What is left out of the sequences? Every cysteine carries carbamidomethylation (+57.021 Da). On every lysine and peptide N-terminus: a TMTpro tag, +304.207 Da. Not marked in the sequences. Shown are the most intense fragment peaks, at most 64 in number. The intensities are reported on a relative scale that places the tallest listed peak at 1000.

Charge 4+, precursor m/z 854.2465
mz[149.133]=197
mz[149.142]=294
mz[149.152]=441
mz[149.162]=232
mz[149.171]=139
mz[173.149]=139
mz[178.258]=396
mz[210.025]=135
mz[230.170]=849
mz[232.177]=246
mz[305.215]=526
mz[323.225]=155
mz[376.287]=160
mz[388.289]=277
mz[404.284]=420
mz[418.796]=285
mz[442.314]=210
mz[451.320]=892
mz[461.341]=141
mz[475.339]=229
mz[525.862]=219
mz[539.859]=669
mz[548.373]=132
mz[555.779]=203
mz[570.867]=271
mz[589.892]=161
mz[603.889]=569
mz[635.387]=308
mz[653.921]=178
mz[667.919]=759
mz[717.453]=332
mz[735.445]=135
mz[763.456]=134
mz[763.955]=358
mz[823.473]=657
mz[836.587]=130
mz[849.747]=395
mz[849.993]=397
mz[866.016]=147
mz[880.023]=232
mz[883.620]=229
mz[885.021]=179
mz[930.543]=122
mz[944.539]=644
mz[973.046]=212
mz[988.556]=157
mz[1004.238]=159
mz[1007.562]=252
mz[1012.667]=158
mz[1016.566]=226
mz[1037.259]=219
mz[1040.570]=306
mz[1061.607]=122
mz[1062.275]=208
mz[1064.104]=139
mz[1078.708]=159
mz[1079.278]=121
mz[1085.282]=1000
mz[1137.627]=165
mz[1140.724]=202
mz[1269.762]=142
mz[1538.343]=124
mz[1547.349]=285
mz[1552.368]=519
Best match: VKLEQQVD[-18.0106]DLEGSLEQEKK
Posterior probability: 45%
Close rivals: VKLEQQVDD[-18.0106]LEGSLEQEKK (45%)
Positional isomers that this scan does not fully resolve.
Fragment annotation, assuming the first:
mz[149.133]=197 (unknown)
mz[149.142]=294 (unknown)
mz[149.152]=441 (unknown)
mz[149.162]=232 (unknown)
mz[149.171]=139 (unknown)
mz[173.149]=139 (unknown)
mz[178.258]=396 (unknown)
mz[210.025]=135 (unknown)
mz[230.170]=849 (unknown)
mz[232.177]=246 (unknown)
mz[305.215]=526 (intact tag)
mz[323.225]=155 (unknown)
mz[376.287]=160 (a1)
mz[388.289]=277 (unknown)
mz[404.284]=420 (b1)
mz[418.796]=285 (b2(2+))
mz[442.314]=210 (y2(2+))
mz[451.320]=892 (y1)
mz[461.341]=141 (unknown)
mz[475.339]=229 (b3(2+))
mz[525.862]=219 (unknown)
mz[539.859]=669 (b4(2+))
mz[548.373]=132 (unknown)
mz[555.779]=203 (unknown)
mz[570.867]=271 (y4(2+))
mz[589.892]=161 (unknown)
mz[603.889]=569 (b5(2+))
mz[635.387]=308 (y5(2+))
mz[653.921]=178 (unknown)
mz[667.919]=759 (b6(2+))
mz[717.453]=332 (b7(2+))
mz[735.445]=135 (y7(2+))
mz[763.456]=134 (unknown)
mz[763.955]=358 (y8(2+))
mz[823.473]=657 (b9(2+))
mz[836.587]=130 (b2)
mz[849.747]=395 (p-H2O(4+))
mz[849.993]=397 (p-NH3(4+))
mz[866.016]=147 (unknown)
mz[880.023]=232 (b10(2+))
mz[883.620]=229 (y2)
mz[885.021]=179 (y10(2+))
mz[930.543]=122 (unknown)
mz[944.539]=644 (b11(2+))
mz[973.046]=212 (b12(2+))
mz[988.556]=157 (b18(3+))
mz[1004.238]=159 (y18(3+))
mz[1007.562]=252 (b13-H2O(2+))
mz[1012.667]=158 (y3)
mz[1016.566]=226 (b13(2+))
mz[1037.259]=219 (unknown)
mz[1040.570]=306 (y13(2+))
mz[1061.607]=122 (unknown)
mz[1062.275]=208 (unknown)
mz[1064.104]=139 (b14-H2O(2+))
mz[1078.708]=159 (b4)
mz[1079.278]=121 (unknown)
mz[1085.282]=1000 (unknown)
mz[1137.627]=165 (b15(2+))
mz[1140.724]=202 (y4)
mz[1269.762]=142 (y5)
mz[1538.343]=124 (unknown)
mz[1547.349]=285 (unknown)
mz[1552.368]=519 (unknown)

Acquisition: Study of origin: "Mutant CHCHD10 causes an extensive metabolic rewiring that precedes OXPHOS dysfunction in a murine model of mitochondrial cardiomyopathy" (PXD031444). The specimen is from Mus musculus. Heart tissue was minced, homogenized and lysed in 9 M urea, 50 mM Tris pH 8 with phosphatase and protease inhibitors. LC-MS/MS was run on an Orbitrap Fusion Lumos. Cleavage enzyme: trypsin. The instrument in this experiment was Orbitrap Fusion Lumos; ions were fragmented by HCD.